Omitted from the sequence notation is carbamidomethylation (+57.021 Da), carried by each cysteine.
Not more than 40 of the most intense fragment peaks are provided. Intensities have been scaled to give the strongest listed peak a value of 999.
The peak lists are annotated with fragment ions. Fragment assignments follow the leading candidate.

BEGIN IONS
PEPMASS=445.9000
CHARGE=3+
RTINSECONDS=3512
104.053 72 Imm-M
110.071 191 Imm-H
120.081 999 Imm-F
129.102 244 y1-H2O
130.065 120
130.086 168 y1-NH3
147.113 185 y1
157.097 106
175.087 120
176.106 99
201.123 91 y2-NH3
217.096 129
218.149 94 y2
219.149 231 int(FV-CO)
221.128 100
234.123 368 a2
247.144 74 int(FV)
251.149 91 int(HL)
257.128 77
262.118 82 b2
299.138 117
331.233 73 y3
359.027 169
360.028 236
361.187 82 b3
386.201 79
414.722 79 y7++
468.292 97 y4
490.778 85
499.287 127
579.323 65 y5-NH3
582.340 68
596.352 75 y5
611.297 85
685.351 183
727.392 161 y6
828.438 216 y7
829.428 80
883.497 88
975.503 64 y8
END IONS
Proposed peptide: NFVFTMQHLAK 0.99
PTMs: none
Chemical formula: C62H94N16O15S
Error: -1.8 ppm
Explained intensity: 65%
Stretches of unproven order: N1-F2

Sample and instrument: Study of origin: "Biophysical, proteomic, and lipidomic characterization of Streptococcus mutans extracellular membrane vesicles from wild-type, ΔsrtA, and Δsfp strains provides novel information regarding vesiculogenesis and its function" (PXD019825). Species sampled: Streptococcus mutans serotype C. Sample conditions: material: cytoplasmic membrane; medium: Terleckyj defined medium; genotype: srtA deletion. enzyme=trypsin. Acquired on Q Exactive HF.